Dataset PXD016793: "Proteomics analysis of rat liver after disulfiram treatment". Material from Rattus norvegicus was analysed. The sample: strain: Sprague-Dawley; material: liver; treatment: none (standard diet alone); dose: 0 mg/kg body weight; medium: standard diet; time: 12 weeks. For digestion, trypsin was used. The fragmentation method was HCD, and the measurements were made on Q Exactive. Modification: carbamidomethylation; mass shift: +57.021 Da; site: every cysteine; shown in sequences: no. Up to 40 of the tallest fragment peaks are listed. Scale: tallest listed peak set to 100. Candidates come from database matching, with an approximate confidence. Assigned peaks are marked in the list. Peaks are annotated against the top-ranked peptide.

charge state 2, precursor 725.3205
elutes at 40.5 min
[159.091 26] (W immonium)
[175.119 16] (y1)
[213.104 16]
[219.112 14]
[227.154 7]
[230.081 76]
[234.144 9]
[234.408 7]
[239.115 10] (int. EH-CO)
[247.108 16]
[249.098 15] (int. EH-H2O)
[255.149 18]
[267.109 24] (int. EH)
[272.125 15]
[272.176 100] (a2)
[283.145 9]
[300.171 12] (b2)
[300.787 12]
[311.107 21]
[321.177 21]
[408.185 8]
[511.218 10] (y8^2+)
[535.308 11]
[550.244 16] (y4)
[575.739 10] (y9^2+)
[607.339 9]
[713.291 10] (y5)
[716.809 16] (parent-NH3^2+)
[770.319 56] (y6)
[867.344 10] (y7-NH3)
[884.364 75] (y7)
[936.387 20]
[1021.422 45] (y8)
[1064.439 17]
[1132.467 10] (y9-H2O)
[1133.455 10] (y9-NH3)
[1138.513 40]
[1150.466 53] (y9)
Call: WIEHNGYCQSR
Match confidence: confident
Close rivals: none close
PTMs: only the fixed ones; Elemental formula: C62H88N20O19S; Monoisotopic mass: 1448.6255 Da; Mass error: +0.6 ppm; Bonds covered: 7 of 10; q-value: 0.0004; Organism: Rattus norvegicus; Observed mass: 1448.626 Da